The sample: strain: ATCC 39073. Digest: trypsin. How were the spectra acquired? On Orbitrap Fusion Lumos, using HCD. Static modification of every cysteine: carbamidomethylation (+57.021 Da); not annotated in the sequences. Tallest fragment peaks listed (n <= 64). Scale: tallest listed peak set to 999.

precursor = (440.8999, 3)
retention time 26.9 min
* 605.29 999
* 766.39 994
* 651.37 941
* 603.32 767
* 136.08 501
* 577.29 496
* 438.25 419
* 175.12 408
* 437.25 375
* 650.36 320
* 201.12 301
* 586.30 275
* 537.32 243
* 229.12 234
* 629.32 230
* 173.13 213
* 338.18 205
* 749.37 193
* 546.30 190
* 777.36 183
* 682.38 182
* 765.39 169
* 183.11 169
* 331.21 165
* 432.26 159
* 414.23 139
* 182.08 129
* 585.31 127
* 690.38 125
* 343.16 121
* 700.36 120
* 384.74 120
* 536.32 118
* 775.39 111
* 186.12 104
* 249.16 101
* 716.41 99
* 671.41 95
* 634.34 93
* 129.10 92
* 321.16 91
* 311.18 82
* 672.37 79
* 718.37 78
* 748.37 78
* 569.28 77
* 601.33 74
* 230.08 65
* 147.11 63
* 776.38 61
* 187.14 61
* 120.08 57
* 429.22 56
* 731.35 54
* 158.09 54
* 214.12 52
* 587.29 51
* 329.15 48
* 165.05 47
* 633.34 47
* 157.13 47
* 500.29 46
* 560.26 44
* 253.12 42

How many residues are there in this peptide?
Residues: 12.

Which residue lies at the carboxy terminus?
Arginine, i.e. R.

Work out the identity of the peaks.
ion	m/z
y1 +R	175.12
y3 +GV	331.21
y4 +T	432.26
y5 +N	546.30
y6 +G	603.32
y7 +I	716.41
b3 +RPG	311.18
b5 +MY	605.29
b6 +I	718.37
b7 +G	775.39
y1-NH3	158.09
y6-H2O	585.31
y6-NH3	586.30
b6-H2O	700.36
a5	577.29
a6	690.38
imm Y	136.08

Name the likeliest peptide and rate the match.
* RPGMYIGNTGVR (prob. 99%)
Likely co-fragmented peptide: LDNVVYR (2+), giving b2 229.12, y2 338.18, b3 343.16, y3 437.25, y4 536.32, y5 650.36, y6 765.39